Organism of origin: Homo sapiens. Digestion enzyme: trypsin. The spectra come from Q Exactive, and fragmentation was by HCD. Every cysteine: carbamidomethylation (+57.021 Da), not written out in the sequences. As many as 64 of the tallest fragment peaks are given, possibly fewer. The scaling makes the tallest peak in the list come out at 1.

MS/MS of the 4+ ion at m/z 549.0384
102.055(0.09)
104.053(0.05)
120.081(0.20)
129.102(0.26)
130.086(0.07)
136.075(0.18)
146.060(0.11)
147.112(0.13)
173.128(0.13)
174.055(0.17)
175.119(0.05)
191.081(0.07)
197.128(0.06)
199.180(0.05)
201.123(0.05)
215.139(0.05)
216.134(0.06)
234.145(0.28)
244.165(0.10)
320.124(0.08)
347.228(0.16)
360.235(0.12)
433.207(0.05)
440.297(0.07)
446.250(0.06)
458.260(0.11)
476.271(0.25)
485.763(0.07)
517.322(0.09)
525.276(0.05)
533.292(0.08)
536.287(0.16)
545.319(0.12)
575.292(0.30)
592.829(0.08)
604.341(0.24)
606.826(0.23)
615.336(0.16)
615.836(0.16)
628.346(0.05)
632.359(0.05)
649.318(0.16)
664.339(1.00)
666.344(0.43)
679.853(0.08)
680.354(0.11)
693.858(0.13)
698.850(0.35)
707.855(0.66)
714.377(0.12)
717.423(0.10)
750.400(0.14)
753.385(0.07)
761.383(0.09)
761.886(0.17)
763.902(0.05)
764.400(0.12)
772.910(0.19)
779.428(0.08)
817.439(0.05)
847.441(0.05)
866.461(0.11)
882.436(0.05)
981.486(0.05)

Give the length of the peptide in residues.
Residue count: 19.

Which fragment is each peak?
y1 (147.112); y2 (234.145); y3 (347.228); y4 (476.271); y5 (666.344); y6 (779.428); y7 (866.461); y8 (981.486); b5 (575.292); b9^2+ (485.763); b11^2+ (606.826); b12^2+ (664.339); b13^2+ (707.855); b14^2+ (764.400); y1-H2O (129.102); y1-NH3 (130.086); y2-H2O (216.134); y4-H2O (458.260); y5-NH3 (649.318); b13-H2O^2+ (698.850); int(SL-CO) (173.128); int(SL) (201.123); int(W[+3.9949]E) (320.124); int(LW[+3.9949]E) (433.207); imm(E) (102.055); imm(F) (120.081)

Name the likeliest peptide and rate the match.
{"FVRGDARPAEIDSLW[+3.9949]EISK": "good, 90%"}

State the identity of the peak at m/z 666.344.
It is y5 at m/z 666.344: the last 5 residues (WEISK), charge 1+.

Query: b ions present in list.
b5, b9, b11, b12, b13 and b14.